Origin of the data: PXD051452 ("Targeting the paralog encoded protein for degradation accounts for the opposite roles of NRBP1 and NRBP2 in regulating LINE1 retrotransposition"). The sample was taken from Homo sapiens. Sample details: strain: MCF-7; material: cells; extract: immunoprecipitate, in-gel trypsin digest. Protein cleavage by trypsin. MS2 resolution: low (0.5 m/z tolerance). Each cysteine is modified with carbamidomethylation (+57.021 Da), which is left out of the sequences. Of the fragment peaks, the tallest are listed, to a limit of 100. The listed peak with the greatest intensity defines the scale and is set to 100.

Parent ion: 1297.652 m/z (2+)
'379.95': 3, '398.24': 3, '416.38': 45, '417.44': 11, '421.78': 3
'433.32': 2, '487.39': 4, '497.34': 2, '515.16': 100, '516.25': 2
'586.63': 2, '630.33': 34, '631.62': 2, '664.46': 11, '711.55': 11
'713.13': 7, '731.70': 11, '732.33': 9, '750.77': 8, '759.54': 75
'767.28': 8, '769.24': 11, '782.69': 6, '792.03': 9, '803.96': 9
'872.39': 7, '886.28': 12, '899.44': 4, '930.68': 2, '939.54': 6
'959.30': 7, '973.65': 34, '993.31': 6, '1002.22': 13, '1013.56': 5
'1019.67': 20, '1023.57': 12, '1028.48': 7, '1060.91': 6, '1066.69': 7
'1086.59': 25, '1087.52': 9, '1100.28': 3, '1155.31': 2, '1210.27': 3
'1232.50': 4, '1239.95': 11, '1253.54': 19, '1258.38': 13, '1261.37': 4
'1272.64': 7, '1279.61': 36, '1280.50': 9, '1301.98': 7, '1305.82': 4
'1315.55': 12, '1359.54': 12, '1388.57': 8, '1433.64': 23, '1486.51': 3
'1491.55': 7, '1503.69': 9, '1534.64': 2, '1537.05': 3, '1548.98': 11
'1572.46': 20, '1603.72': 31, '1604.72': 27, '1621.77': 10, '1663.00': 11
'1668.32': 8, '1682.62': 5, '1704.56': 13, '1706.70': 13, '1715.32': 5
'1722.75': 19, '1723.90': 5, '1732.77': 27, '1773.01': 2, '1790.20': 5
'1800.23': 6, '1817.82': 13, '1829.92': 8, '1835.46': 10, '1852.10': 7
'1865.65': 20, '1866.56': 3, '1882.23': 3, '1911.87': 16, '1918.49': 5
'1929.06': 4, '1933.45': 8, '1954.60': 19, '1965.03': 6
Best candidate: LTTVLNSGFLDEW[+31.9898]LTLEDVPSGR, 35%
Observed mass: 2593.289 Da
Peak identities:
ion	m/z
y_5	515.16
y_7	759.54
y_4	416.38
y_6	630.33
y_9	973.65
b_14-H2O	1603.72
b_14-H2O iso1	1604.72
y_10	1086.59
y_12	1433.64
y_16	1865.65
b_15	1722.75
b_16-H2O	1817.82
b_7-H2O	711.55
b_8-NH3	769.24
y_4 iso1	417.44
b_14	1621.77
y_10 iso1	1087.52
y_8	872.39
b_12-H2O	1272.64
b_10-H2O	1028.48
b_17	1965.03
b_15 iso1	1723.90
y_16 iso1	1866.56
y_5 iso1	516.25
y_5-H2O	497.34